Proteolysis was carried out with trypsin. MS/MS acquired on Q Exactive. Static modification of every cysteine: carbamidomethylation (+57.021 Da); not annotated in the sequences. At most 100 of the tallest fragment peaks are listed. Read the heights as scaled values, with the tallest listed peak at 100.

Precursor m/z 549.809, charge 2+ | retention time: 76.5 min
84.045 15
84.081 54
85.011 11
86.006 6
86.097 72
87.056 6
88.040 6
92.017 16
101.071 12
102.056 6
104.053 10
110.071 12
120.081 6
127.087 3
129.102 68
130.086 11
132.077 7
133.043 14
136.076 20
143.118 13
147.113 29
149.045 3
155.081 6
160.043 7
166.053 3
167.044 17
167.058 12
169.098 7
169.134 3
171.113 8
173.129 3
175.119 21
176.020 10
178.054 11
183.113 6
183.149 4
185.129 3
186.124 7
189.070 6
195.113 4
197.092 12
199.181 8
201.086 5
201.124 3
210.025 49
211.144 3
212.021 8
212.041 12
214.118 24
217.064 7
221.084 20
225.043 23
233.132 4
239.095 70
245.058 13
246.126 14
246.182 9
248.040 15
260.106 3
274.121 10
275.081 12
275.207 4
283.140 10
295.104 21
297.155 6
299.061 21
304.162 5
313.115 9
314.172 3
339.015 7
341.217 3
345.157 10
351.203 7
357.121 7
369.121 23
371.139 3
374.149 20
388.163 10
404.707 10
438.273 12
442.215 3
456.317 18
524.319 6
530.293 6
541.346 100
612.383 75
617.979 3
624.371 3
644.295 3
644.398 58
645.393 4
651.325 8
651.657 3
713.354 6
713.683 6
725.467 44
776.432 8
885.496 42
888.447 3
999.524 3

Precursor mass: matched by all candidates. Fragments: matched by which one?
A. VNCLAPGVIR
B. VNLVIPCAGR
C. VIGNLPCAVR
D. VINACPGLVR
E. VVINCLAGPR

Option A. Match counts for b and y ions: 7 for A, 4 for B, 2 for C, 3 for D and 2 for E.

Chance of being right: 0.99
Peak identities: y_1 = 175.119 | y_5 = 541.346 | y_6 = 612.383 | y_7 = 725.467 | y_8 = 885.496 | b_2 = 214.118 | b_3 = 374.149 | y_5-17 = 524.319 | b_2-17 = 197.092 | b_3-17 = 357.121 | a_2 = 186.124 | internal CLA = 345.157 | internal NCL = 388.163 | internal CLAP = 442.215 | immonium L/I = 86.097 | immonium N = 87.056 | immonium C(cam) = 133.043